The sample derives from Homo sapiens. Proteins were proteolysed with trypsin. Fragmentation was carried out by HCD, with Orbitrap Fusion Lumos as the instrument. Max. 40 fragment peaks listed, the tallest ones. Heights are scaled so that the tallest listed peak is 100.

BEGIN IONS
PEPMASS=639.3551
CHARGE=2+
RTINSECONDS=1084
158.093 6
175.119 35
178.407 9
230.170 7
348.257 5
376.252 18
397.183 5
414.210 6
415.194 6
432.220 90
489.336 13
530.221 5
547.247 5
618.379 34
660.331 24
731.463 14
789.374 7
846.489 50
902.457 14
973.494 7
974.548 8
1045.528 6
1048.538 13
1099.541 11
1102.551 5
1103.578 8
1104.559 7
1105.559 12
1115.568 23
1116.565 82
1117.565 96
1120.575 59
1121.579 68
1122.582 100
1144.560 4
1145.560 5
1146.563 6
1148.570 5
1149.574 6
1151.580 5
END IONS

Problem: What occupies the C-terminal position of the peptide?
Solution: Arginine (R)

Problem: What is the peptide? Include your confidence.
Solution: [+304.2071]-ALELDQER (confident)

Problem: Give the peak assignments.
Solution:
  432.220 y3
  846.489 b5
  175.119 y1
  618.379 b3
  660.331 y5
  376.252 b1
  902.457 y7
  731.463 b4
  489.336 b2
  974.548 b6
  789.374 y6
  415.194 y3-NH3
  158.093 y1-NH3
  414.210 y3-H2O
  547.247 y4
  530.221 y4-NH3
  348.257 a1

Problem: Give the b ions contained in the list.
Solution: b1, b2, b3, b4, b5 and b6.

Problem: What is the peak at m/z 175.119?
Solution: For m/z 175.119, the assignment is y1: the last residue (R), charge 1+.

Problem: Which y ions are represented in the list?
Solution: y1, y3, y4, y5, y6 and y7.